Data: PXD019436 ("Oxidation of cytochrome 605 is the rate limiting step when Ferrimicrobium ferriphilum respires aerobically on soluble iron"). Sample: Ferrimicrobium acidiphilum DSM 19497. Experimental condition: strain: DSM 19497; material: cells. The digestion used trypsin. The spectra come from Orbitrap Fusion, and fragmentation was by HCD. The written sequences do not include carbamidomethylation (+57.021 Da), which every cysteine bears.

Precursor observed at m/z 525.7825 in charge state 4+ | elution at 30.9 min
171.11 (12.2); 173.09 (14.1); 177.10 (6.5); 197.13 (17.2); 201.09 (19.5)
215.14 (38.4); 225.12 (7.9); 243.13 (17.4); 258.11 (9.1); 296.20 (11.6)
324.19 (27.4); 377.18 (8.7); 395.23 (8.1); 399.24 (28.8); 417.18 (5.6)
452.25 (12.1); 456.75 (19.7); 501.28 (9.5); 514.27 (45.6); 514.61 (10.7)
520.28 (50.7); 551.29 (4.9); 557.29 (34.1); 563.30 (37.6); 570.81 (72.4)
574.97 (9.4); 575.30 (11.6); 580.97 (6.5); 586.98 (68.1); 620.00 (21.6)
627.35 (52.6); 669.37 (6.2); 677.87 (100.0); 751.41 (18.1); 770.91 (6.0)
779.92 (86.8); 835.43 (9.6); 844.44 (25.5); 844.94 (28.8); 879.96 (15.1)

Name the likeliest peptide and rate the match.
ELVAEGFTLIDDKPRPGSR - 0.99

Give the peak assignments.
y_7++ 399.24
y_8++ 456.75
y_9++ 514.27
y_10++ 570.81
y_11++ 627.35
y_12++ 677.87
y_12+++ 452.25
y_13++ 751.41
y_13+++ 501.28
y_14++ 779.92
y_14+++ 520.28
y_15++ 844.44
y_15+++ 563.30
y_16++ 879.96
y_16+++ 586.98
y_17+++ 620.00
b_2+ 243.13
y_14-H2O++ 770.91
y_15-H2O++ 835.43
b_2-H2O+ 225.12
b_3-H2O+ 324.19
b_4-H2O+ 395.23
a_2+ 215.14
internal VA 171.11
internal AE-CO 173.09
internal AE 201.09
internal AEG 258.11
y_15++ isotope 844.94

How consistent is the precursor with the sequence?
Taking 525.7826 as the calculated m/z, the error equals -0.1 ppm.

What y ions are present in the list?
y7, y8, y9, y10, y11, y12, y13, y14, y15, y16 and y17.